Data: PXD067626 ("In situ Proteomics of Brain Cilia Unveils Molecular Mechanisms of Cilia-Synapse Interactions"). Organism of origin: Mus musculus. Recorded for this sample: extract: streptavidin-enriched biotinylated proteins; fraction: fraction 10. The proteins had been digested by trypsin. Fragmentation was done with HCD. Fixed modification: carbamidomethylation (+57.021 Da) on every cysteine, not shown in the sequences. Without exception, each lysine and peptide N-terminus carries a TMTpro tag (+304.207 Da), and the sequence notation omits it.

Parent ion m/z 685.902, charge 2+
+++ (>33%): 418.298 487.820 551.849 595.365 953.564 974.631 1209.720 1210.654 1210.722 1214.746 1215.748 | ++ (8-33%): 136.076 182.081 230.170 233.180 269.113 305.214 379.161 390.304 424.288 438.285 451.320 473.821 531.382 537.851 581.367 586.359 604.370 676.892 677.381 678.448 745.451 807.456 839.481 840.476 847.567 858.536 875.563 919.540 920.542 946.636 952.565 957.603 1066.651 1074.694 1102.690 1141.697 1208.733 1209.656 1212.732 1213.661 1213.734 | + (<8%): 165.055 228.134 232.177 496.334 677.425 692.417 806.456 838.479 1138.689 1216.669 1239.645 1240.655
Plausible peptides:
#1 RLTSLVQSY (prob. 85%)
Calculated mass: 1369.7890 Da | Matched intensity: 39% | Cleavages seen: 4 of 8
Peak labels: {"Imm-Y": 136.076, "y1+": 182.081, "y2+": 269.113, "whole tag": 305.214, "y3-H2O+": 379.161, "b5++": 438.285, "b6++": 487.820, "b7++": 551.849, "b8-H2O++": 586.359, "b8++": 595.365, "precursor-H2O++": 676.892, "b4-NH3+": 745.451, "a5+": 847.567, "b5-NH3+": 858.536, "b5+": 875.563, "a6+": 946.636, "b6-NH3+": 957.603, "b6+": 974.631, "a7+": 1074.694, "b7+": 1102.690}